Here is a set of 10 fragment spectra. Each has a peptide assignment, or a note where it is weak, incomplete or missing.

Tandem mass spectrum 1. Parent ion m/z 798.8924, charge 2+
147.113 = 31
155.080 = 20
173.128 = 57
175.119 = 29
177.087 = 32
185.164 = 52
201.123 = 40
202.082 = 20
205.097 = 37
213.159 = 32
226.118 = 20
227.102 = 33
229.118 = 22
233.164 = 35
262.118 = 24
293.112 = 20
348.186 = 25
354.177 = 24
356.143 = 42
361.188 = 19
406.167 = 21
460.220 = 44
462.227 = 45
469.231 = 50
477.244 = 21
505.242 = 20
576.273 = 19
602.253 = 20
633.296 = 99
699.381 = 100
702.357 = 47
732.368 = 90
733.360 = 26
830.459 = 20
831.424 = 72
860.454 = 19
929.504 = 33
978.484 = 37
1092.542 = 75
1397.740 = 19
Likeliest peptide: FGSNVNFVVGNNGSGK
ID confidence: 0.99
Intensity explained: 44%
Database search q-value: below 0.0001
Protein's organism: Homo sapiens
Measured neutral mass: 1595.770 Da
Marked peaks:
147.11 → y1
202.08 → int. GSG
205.10 → b2
348.19 → y4
361.19 → int. VNF
406.17 → b4
462.23 → y5
477.24 → a5
505.24 → b5
576.27 → y6
602.25 → b6-NH3
633.30 → y7
732.37 → y8
831.42 → y9
978.48 → y10
1092.54 → y11

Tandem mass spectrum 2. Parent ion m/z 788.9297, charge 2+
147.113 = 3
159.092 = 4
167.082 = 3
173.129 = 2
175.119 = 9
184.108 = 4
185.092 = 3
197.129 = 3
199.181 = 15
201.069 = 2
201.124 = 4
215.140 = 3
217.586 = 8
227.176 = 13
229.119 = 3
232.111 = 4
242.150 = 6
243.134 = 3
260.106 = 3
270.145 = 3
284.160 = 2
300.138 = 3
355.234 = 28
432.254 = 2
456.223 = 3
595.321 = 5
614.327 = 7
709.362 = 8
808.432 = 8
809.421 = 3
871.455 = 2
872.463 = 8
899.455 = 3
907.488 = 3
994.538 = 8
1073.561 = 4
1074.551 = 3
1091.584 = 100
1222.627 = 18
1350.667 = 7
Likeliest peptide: LLQMPSVVNYSGLR
ID confidence: 0.99
Intensity explained: 78%
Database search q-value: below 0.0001
Protein's organism: Homo sapiens
Measured neutral mass: 1575.845 Da
Marked peaks:
167.08 → int. PS-H2O
175.12 → y1
185.09 → int. PS
199.18 → a2
227.18 → b2
232.11 → int. QM-CO
242.15 → int. LQ
260.11 → int. QM
284.16 → int. PSV
355.23 → b3
432.25 → y4
595.32 → y5
709.36 → y6
808.43 → y7
907.49 → y8
994.54 → y9
1073.56 → y10-H2O
1074.55 → y10-NH3
1091.58 → y10
1222.63 → y11
1350.67 → y12

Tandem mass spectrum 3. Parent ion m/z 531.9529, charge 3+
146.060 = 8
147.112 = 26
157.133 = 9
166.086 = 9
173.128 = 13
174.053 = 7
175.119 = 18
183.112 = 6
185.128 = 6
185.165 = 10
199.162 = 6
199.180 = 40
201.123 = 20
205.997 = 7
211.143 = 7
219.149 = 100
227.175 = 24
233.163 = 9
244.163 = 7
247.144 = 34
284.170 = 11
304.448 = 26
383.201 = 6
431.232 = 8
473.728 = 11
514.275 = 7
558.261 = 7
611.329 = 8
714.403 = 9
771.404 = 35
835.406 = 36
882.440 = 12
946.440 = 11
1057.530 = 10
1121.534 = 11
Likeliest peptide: FVLLSAQGSLM[+15.9949]FHK
ID confidence: 0.90
Intensity explained: 64%
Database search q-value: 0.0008
Protein's organism: Homo sapiens
Measured neutral mass: 1592.837 Da
Marked peaks:
147.11 → y1
173.13 → int. LS-CO
183.11 → int. LS-H2O
199.18 → int. LL-CO
201.12 → int. LS
219.15 → a2
227.18 → int. LL
247.14 → b2
284.17 → y2
431.23 → y3
473.73 → y8-NH3++
514.28 → y4-CH4SO
835.41 → y7
946.44 → y8-NH3
1057.53 → y10-CH4SO
1121.53 → y10

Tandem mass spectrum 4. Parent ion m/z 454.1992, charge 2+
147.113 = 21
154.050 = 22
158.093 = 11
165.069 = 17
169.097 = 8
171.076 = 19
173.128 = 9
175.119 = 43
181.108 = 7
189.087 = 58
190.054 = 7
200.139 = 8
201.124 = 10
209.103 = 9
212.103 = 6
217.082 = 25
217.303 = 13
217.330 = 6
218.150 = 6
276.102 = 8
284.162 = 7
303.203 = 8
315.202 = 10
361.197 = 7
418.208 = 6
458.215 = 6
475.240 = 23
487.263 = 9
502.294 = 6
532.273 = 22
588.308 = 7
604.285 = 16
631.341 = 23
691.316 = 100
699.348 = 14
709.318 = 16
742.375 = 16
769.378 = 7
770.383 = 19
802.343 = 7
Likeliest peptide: SESENWR
ID confidence: 0.99
Intensity explained: 46%
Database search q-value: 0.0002
Protein's organism: Homo sapiens
Measured neutral mass: 906.384 Da
Marked peaks:
158.09 → y1-NH3
175.12 → y1
189.09 → a2
217.08 → b2
361.20 → y2
458.22 → y3-NH3
475.24 → y3
604.29 → y4
691.32 → y5
802.34 → y6-H2O

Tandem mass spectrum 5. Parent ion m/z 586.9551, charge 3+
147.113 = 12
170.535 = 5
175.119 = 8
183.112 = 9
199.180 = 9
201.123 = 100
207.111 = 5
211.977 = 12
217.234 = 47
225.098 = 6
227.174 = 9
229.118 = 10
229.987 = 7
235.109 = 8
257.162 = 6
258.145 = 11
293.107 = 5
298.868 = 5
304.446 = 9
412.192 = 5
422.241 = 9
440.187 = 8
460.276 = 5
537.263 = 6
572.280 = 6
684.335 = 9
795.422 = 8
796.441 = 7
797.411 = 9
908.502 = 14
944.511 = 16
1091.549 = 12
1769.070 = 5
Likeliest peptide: DLTNSHFFLFDFQK
ID confidence: 0.99
Intensity explained: 49%
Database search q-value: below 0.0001
Protein's organism: Homo sapiens
Measured neutral mass: 1757.843 Da
Marked peaks:
147.11 → y1
201.12 → a2
225.10 → int. SH
229.12 → b2
257.16 → y2-H2O
258.15 → y2-NH3
422.24 → y3
440.19 → int. TNSH
537.26 → y4
684.34 → y5
797.41 → y6
1091.55 → y8

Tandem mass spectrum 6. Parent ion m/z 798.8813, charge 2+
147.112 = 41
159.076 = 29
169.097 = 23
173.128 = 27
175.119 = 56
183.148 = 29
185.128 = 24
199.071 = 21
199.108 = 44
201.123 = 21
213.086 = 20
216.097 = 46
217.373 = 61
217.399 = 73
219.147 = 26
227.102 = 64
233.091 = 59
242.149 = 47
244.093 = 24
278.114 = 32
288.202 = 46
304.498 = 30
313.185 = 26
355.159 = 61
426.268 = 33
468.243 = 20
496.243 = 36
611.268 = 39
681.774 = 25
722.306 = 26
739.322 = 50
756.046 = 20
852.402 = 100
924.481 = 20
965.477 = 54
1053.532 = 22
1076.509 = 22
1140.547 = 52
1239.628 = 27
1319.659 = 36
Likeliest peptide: YNPEQLLQDEGYK
ID confidence: 0.99
Intensity explained: 34%
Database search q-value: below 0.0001
Protein's organism: Homo sapiens
Measured neutral mass: 1595.748 Da
Marked peaks:
147.11 → y1
278.11 → b2
355.16 → int. PEQ
468.24 → int. PEQL
496.24 → y4
611.27 → y5
722.31 → y6-NH3
739.32 → y6
852.40 → y7
965.48 → y8
1076.51 → y9-NH3
1319.66 → y11

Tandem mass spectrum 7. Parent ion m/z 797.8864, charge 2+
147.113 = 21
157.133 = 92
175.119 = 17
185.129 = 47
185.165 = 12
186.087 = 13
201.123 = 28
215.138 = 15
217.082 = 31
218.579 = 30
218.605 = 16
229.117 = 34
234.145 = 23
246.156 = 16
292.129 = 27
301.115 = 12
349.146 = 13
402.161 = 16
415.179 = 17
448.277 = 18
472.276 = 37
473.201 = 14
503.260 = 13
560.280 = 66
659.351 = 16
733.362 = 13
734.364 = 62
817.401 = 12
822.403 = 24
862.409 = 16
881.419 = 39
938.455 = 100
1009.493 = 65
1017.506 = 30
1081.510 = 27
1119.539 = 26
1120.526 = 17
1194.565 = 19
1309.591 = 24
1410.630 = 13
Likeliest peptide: AITDGQAGFGNDTLSK
ID confidence: 0.99
Intensity explained: 66%
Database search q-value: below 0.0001
Protein's organism: Homo sapiens
Measured neutral mass: 1593.758 Da
Marked peaks:
147.11 → y1
157.13 → a2
185.13 → b2
186.09 → int. GQ
201.12 → int. LS
215.14 → int. IT
217.08 → int. TD
234.15 → y2
301.12 → int. DGQ
402.16 → int. TDGQ
448.28 → y4
560.28 → y11-H2O++
734.36 → y7
881.42 → y8
938.46 → y9
1009.49 → y10
1119.54 → y11-H2O
1120.53 → y11-NH3
1194.57 → y12
1309.59 → y13
1410.63 → y14

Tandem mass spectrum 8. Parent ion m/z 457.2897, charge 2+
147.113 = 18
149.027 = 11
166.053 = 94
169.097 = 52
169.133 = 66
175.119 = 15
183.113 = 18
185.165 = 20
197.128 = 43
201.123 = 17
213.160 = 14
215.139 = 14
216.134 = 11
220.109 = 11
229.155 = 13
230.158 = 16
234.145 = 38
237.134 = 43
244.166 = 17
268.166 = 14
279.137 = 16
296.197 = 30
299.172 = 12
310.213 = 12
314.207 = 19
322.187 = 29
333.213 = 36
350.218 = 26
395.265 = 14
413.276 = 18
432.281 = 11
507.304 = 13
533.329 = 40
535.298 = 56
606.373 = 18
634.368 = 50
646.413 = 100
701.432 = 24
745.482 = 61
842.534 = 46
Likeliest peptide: APVLTVVSK
ID confidence: 0.99
Intensity explained: 43%
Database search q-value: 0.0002
Protein's organism: Homo sapiens
Measured neutral mass: 912.565 Da
Marked peaks:
147.11 → y1
169.10 → b2
216.13 → y2-H2O
234.15 → y2
268.17 → b3
296.20 → int. VLT-H2O
310.21 → int. PVL
314.21 → int. VLT
333.21 → y3
413.28 → int. VLTV
432.28 → y4
533.33 → y5
646.41 → y6
745.48 → y7
842.53 → y8

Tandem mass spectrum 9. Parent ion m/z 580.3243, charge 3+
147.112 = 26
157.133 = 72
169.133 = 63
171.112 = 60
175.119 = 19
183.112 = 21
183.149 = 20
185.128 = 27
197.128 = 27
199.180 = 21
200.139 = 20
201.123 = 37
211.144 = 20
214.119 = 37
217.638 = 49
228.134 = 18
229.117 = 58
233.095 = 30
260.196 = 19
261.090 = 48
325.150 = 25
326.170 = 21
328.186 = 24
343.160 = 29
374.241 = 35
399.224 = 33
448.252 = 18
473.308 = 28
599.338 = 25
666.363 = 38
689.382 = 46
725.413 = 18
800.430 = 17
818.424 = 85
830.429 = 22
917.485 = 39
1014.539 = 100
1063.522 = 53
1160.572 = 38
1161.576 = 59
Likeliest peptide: AVVEVNIPVESEVNLK
ID confidence: 0.99
Intensity explained: 41%
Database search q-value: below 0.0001
Protein's organism: Homo sapiens
Measured neutral mass: 1737.951 Da
Marked peaks:
147.11 → y1
171.11 → b2
260.20 → y2
325.15 → int. EVN-H2O
326.17 → int. PVE
328.19 → int. VVE
343.16 → int. EVN
374.24 → y3
399.22 → b4
473.31 → y4
689.38 → y6
725.41 → b7
818.42 → y7
917.49 → y8
1014.54 → y9

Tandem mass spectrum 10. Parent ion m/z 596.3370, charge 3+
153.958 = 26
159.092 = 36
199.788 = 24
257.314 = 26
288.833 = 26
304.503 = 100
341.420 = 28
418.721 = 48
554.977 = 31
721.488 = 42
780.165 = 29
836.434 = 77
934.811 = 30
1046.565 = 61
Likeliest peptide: WSLALGLPLPLGEHAGR
ID confidence: 0.60
Measured neutral mass: 1785.989 Da
Marked peaks:
159.09 → imm. W
418.72 → y8++
836.43 → y8
1046.57 → y10

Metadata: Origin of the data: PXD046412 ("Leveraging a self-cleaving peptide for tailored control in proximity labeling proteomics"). Sample from Homo sapiens. Protein cleavage by trypsin. Tandem mass spectra were obtained on Q Exactive HF. These are deconvoluted peaks, so an ion of higher charge, the precursor included, can appear at its 1+ m/z.